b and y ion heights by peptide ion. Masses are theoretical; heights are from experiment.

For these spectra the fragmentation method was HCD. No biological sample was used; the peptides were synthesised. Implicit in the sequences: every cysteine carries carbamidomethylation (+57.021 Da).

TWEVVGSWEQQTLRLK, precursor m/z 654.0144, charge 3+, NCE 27
147.113 ... 93 y1
260.197 ... 40 y2
288.134 ... 357 b2
416.298 ... 28 y3
417.177 ... 142 b3
516.245 ... 37 b4
601.338 ... 32 y9(2+)
615.314 ... 24 b5
630.430 ... 37 y5
644.854 ... 83 y10(2+)
672.335 ... 16 b6
673.365 ... 238 y11(2+)
722.899 ... 349 y12(2+)
772.433 ... 334 y13(2+)
836.954 ... 999 y14(2+)
886.547 ... 28 y7
929.994 ... 31 y15(2+)
1015.589 ... 36 y8
1201.669 ... 15 y9
1345.722 ... 23 y11

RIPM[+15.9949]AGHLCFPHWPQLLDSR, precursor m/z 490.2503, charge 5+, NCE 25
175.119 ... 36 y1
245.635 ... 57 y4(2+)
262.151 ... 486 y2
270.192 ... 39 b2
377.178 ... 721 y3
390.203 ... 42 b7(2+)
446.745 ... 24 b8(2+)
478.569 ... 67 b12(3+)
490.262 ... 940 y4
526.760 ... 59 b9(2+)
540.596 ... 184 b13(3+)
572.947 ... 167 b14(3+)
603.346 ... 187 y5
615.633 ... 999 b15(3+)
653.327 ... 317 b16(3+)
717.350 ... 172 b12(2+)
779.398 ... 28 b7
810.390 ... 129 b13(2+)
922.945 ... 31 b15(2+)

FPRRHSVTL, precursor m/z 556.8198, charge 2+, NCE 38
132.102 ... 37 y1
233.150 ... 185 y2
347.698 ... 26 b5(2+)
391.214 ... 64 b6(2+)
401.230 ... 22 b3
434.759 ... 28 y7(2+)
440.749 ... 40 b7(2+)
483.286 ... 68 y8(2+)
491.272 ... 123 b8(2+)
556.309 ... 65 y5
557.331 ... 999 b4
712.410 ... 59 y6

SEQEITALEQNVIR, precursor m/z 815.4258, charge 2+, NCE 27
175.119 ... 81 y1
217.082 ... 69 b2
288.203 ... 103 y2
345.140 ... 135 b3
387.271 ... 29 y3
474.183 ... 421 b4
501.314 ... 77 y4
522.296 ... 15 y9(2+)
587.267 ... 143 b5
629.373 ... 164 y5
688.315 ... 77 b6
707.388 ... 39 y12(2+)
758.416 ... 390 y6
871.500 ... 418 y7
942.537 ... 455 y8
1001.479 ... 16 b9
1043.584 ... 999 y9
1129.537 ... 6 b10
1156.668 ... 275 y10
1243.580 ... 6 b11
1285.711 ... 125 y11
1342.649 ... 18 b12
1413.770 ... 13 y12

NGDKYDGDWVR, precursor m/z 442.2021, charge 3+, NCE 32
137.597 ... 8 y2(2+)
172.072 ... 46 b2
175.119 ... 510 y1
230.637 ... 73 y3(2+)
274.187 ... 823 y2
287.099 ... 17 b3
288.150 ... 17 y4(2+)
460.267 ... 999 y3
519.754 ... 109 y8(2+)
575.294 ... 210 y4
577.267 ... 26 y9(2+)
578.257 ... 15 b5
605.778 ... 62 y10(2+)
632.315 ... 350 y5
693.284 ... 7 b6
747.342 ... 272 y6
750.305 ... 10 b7
865.332 ... 8 b8
910.405 ... 271 y7
1038.500 ... 7 y8

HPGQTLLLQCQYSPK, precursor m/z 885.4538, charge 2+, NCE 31
147.113 ... 91 y1
235.119 ... 999 b2
244.166 ... 469 y2
292.140 ... 15 b3
331.198 ... 238 y3
420.199 ... 18 b4
430.753 ... 19 b8(2+)
494.261 ... 80 y4
494.782 ... 20 b9(2+)
574.798 ... 19 b10(2+)
622.320 ... 42 y5
634.331 ... 31 b6
720.359 ... 11 b12(2+)
747.415 ... 90 b7
782.350 ... 155 y6
816.924 ... 220 y14(2+)
860.499 ... 94 b8
910.409 ... 142 y7
988.557 ... 79 b9
1023.493 ... 226 y8
1136.577 ... 217 y9
1148.588 ... 25 b10
1249.661 ... 92 y10
1276.647 ... 27 b11
1350.709 ... 114 y11
1439.710 ... 39 b12
1478.767 ... 71 y12
1526.742 ... 42 b13
1535.789 ... 313 y13
1632.841 ... 107 y14

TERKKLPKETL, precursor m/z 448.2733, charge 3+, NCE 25
132.102 ... 214 y1
233.150 ... 128 y2
294.174 ... 189 y5(2+)
322.198 ... 302 b5(2+)
350.716 ... 59 y6(2+)
378.740 ... 999 b6(2+)
414.763 ... 83 y7(2+)
427.266 ... 56 b7(2+)
491.314 ... 113 b8(2+)
515.294 ... 122 b4
555.835 ... 265 b9(2+)
556.861 ... 105 y9(2+)
587.340 ... 750 y5
606.359 ... 543 b10(2+)
643.389 ... 120 b5
700.424 ... 134 y6
756.473 ... 98 b6

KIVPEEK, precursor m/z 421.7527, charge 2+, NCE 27
147.113 ... 398 y1
242.186 ... 56 b2
276.155 ... 339 y2
341.255 ... 84 b3
502.251 ... 999 y4
567.350 ... 80 b5
601.319 ... 776 y5
714.403 ... 412 y6

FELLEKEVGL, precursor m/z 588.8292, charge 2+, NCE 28
132.102 ... 142 y1
189.123 ... 215 y2
277.118 ... 999 b2
288.192 ... 25 y3
390.202 ... 252 b3
394.232 ... 17 y7(2+)
417.234 ... 19 y4
450.774 ... 12 y8(2+)
503.286 ... 26 b4
545.329 ... 212 y5
632.329 ... 27 b5
674.372 ... 308 y6
760.424 ... 18 b6
787.456 ... 289 y7
889.467 ... 151 b7
900.540 ... 279 y8
988.535 ... 71 b8
1029.583 ... 46 y9
1045.556 ... 36 b9

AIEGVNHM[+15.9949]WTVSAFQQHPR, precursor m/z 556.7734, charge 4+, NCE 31
175.119 ... 201 y1
185.128 ... 751 b2
205.119 ... 72 y3(2+)
272.172 ... 999 y2
314.171 ... 37 b3
324.167 ... 38 y8(3+)
333.178 ... 29 y5(2+)
406.712 ... 320 y6(2+)
409.231 ... 486 y3
442.230 ... 197 y7(2+)
485.746 ... 336 y8(2+)
535.281 ... 134 y9(2+)
537.289 ... 588 y4
547.597 ... 22 y13(3+)
585.611 ... 37 y14(3+)
585.804 ... 37 y10(2+)
637.641 ... 160 y16(3+)
665.348 ... 720 y5
678.844 ... 105 y11(2+)
680.655 ... 259 y17(3+)
721.363 ... 35 b7
752.362 ... 42 y12(2+)
812.416 ... 630 y6
820.891 ... 41 y13(2+)
883.453 ... 360 y7
970.485 ... 820 y8
1069.554 ... 138 y9
1170.601 ... 44 y10

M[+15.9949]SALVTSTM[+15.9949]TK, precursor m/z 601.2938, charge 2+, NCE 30
147.113 ... 139 y1
235.075 ... 947 b2
248.160 ... 87 y2
306.112 ... 755 b3
395.196 ... 72 y3
419.196 ... 334 b4
496.244 ... 105 y4
518.264 ... 112 b5
583.276 ... 316 y5
684.323 ... 999 y6
783.392 ... 813 y7
896.476 ... 557 y8
967.513 ... 272 y9
1054.545 ... 131 y10

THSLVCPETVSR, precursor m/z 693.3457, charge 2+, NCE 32
175.119 ... 127 y1
239.114 ... 927 b2
326.146 ... 261 b3
361.219 ... 31 y3
439.230 ... 84 b4
462.267 ... 72 y4
538.298 ... 96 b5
642.822 ... 151 y11(2+)
688.362 ... 295 y6
698.329 ... 43 b6
848.393 ... 487 y7
947.461 ... 374 y8
1060.546 ... 398 y9
1147.578 ... 999 y10

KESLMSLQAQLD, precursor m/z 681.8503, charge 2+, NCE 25
134.045 ... 97 y1
247.129 ... 999 y2
258.145 ... 44 b2
345.177 ... 39 b3
375.187 ... 219 y3
446.225 ... 196 y4
458.261 ... 184 b4
459.242 ... 123 b8(2+)
494.760 ... 287 b9(2+)
558.790 ... 589 b10(2+)
574.283 ... 201 y5
589.301 ... 492 b5
615.332 ... 544 b11(2+)
676.333 ... 219 b6
687.367 ... 82 y6
774.399 ... 116 y7
789.417 ... 339 b7
905.440 ... 62 y8
917.476 ... 632 b8
988.513 ... 376 b9
1116.572 ... 994 b10